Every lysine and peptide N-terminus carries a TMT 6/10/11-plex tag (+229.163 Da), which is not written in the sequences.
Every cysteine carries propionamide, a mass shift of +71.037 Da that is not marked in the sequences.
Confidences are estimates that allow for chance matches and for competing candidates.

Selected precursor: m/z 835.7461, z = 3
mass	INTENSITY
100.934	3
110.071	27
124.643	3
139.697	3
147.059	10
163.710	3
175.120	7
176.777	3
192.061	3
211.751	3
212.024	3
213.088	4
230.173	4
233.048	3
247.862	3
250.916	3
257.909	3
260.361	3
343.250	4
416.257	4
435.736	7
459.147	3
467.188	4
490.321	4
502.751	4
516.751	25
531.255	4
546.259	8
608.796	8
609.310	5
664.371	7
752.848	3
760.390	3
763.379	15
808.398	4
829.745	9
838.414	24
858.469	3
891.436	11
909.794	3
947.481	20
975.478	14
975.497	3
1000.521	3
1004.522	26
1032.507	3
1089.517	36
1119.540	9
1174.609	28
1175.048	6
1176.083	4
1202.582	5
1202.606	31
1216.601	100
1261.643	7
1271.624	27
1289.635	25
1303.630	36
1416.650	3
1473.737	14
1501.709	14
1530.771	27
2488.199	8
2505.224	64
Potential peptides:
1. IFCCHGGLSPDLQSMEQIR: very strong, 99%
Mods: only the fixed ones | Precursor error: -0.5 ppm | Matched intensity: 82% | Cleavages seen: 15 of 18 | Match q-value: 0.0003 | Measured neutral mass: 2504.216 Da | Stretches of unproven order: S14-E16, Q17-I18
Assigned peaks: [(110.071, "imm(H)"), (175.120, "y1"), (213.088, "internal PD"), (343.250, "b1"), (416.257, "y3"), (490.321, "b2"), (516.751, "b6++"), (608.796, "y10++"), (664.371, "b3"), (763.379, "y6"), (829.745, "p-H2O+++"), (838.414, "b4"), (891.436, "y7"), (947.481, "a5"), (975.478, "b5"), (1004.522, "y8"), (1032.507, "b6"), (1089.517, "b7"), (1119.540, "y9"), (1174.609, "a8"), (1202.606, "b8"), (1216.601, "y10"), (1261.643, "a9"), (1271.624, "b9-H2O"), (1289.635, "b9"), (1303.630, "y11"), (1473.737, "y13"), (1501.709, "b11"), (1530.771, "y14"), (2505.224, "p")]

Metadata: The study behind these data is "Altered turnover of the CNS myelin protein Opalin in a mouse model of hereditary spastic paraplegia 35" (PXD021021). The sample was sourced from Mus musculus. Sample details: material: brain myelin; mixed conditions: wild type and FA2H knockout at 6, 13 and 17 months. Proteins were proteolysed with trypsin. Recorded on LTQ Orbitrap Velos. These are deconvoluted peaks, so an ion of higher charge, the precursor included, can appear at its 1+ m/z.